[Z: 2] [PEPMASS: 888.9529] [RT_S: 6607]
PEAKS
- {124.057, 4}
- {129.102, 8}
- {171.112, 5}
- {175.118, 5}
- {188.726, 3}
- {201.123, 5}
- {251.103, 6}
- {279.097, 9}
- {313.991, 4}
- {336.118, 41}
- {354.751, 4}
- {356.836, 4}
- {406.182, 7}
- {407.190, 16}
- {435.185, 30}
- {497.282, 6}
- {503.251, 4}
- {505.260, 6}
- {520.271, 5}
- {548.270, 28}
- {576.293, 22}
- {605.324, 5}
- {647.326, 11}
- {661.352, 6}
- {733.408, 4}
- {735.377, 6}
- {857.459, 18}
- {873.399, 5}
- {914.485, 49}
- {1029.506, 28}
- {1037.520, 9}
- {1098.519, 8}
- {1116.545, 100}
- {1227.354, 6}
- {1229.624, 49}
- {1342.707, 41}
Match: DYGVLISDGPLAGIC(cam)AR (0.99)
Chemical formula: C77H125N21O25S
Mass error: +2.0 ppm
Intensity explained: 86%
Cleavages seen: 12 of 16
Protein: Thiol peroxidase (tpx, A0A9E4KBY0)
Residues: 116-132
Order not fixed by the main ion series: D1-Y2, P10-L11, G13-I14, C15-A16
Ion assignments: 1116.545 is y11, 1229.624 is y12, 914.485 is y9, 1342.707 is y13, 336.118 is b3, 435.185 is b4, 1029.506 is y10, 548.270 is b5, 576.293 is y5, 857.459 is y8, 407.190 is a4, 647.326 is y6, 279.097 is b2, 1098.519 is y11-18, 406.182 is y3, 251.103 is a2, 661.352 is b6, 171.112 is internal GI, 520.271 is a5, 201.123 is internal IS, 175.118 is y1

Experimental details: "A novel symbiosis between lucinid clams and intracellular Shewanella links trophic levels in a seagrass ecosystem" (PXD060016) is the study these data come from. Peptides were produced with trypsin as the protease. Peptides were fragmented with HCD and the spectra were recorded on Q Exactive HF.